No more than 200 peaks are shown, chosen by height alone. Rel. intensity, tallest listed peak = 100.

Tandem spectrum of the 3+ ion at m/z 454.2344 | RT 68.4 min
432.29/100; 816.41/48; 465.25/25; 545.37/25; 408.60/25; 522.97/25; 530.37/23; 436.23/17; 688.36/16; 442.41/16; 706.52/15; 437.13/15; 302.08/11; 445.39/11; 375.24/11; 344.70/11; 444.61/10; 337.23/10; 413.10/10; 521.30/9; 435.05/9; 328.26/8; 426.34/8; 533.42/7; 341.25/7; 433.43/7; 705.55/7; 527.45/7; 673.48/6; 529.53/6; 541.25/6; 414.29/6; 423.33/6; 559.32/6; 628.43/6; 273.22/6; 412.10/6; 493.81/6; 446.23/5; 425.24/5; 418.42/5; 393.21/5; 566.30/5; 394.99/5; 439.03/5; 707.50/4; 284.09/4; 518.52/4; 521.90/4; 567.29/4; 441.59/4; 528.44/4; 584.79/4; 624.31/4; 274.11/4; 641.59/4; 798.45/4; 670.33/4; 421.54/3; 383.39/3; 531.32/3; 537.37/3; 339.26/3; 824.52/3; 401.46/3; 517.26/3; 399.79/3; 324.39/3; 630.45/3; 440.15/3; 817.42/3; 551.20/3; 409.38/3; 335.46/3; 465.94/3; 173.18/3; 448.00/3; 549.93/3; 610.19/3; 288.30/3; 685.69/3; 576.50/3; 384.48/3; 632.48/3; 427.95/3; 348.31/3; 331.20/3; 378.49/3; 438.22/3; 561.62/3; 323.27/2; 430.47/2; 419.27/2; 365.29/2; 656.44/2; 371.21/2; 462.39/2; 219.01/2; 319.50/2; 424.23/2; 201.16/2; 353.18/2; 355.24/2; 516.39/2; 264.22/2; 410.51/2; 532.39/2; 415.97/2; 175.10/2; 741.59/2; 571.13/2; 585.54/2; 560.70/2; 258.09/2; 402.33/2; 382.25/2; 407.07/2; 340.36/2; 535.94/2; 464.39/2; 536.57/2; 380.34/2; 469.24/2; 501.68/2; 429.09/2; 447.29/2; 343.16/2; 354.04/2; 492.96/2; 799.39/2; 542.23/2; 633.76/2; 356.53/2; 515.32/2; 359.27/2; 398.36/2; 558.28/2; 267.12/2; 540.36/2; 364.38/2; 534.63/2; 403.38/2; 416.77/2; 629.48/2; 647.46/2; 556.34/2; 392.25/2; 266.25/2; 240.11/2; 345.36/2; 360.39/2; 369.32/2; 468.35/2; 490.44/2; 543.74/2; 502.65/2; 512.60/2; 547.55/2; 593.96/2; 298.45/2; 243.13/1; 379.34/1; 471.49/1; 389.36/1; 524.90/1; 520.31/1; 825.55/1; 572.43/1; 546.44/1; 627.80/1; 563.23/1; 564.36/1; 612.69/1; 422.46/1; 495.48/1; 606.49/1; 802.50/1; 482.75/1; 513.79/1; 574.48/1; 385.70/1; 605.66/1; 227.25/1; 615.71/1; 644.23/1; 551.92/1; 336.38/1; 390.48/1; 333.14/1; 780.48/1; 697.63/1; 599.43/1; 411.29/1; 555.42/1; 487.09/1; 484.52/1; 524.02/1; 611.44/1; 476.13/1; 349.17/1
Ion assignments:
m/z 175.10: y1
m/z 288.30: y2
m/z 375.24: y3
m/z 432.29: y4
m/z 545.37: y5
m/z 673.48: y6
m/z 337.23: y6++
m/z 530.37: y10++
m/z 302.08: b2
m/z 559.32: b5
m/z 688.36: b6
m/z 344.70: b6++
m/z 816.41: b7
m/z 408.60: b7++
m/z 465.25: b8++
m/z 521.30: y10-H2O++
m/z 433.43: y4 isotope
m/z 546.44: y5 isotope
m/z 817.42: b7 isotope
Putative peptide: DWGSIEQLGSIR - confident
PTMs: none
Elemental formula: C59H93N17O20
Theoretical neutral mass: 1359.6783 Da
From protein: DUF3048 domain-containing protein (SAMN02745229_01244, A0A1M5X2G3)
Residues the ladder does not order: D1-W2, G3-I5

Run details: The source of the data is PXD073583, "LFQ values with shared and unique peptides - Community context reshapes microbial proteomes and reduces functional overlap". Recorded for this sample: medium: YCFA medium. Proteolysis: trypsin. Note that fragmentation was by CID. Low-resolution MS/MS; allow 0.5 m/z on fragment masses.